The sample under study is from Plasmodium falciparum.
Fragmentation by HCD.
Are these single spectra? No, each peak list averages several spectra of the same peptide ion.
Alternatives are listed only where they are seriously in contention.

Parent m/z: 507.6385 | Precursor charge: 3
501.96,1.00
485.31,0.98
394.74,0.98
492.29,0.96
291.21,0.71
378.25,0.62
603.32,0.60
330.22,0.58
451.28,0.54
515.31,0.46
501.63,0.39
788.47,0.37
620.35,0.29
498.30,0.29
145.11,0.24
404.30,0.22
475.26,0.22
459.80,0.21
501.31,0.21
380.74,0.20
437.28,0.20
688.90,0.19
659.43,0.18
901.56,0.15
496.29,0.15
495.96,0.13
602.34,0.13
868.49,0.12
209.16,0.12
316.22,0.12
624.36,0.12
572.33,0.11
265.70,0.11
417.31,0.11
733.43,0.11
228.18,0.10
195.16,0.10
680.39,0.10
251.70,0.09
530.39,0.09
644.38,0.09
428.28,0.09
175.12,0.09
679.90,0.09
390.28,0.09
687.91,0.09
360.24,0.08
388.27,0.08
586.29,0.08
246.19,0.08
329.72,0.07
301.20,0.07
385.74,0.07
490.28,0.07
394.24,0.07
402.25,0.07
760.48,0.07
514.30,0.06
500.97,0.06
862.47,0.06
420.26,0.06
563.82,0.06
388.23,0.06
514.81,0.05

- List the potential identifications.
  [iTRAQ4plex]-K[iTRAQ4plex]IEELQNSK[iTRAQ4plex]
Certainty: 99%
Other contenders: -

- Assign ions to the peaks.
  [(145.11, "cleaved tag"), (209.16, "b1++"), (265.70, "b2++"), (291.21, "y1"), (330.22, "b3++"), (360.24, "y2-H2O"), (378.25, "y2"), (385.74, "b4-H2O++"), (394.74, "b4++"), (417.31, "b1"), (451.28, "b5++"), (475.26, "y3-NH3"), (492.29, "y3"), (501.63, "prec-H2O+++"), (501.96, "prec-NH3+++"), (515.31, "b6++"), (530.39, "b2"), (563.82, "b7-NH3++"), (572.33, "b7++"), (602.34, "y4-H2O"), (603.32, "y4-NH3"), (620.35, "y4"), (659.43, "b3"), (733.43, "y5"), (760.48, "a4"), (788.47, "b4"), (862.47, "y6"), (901.56, "b5")]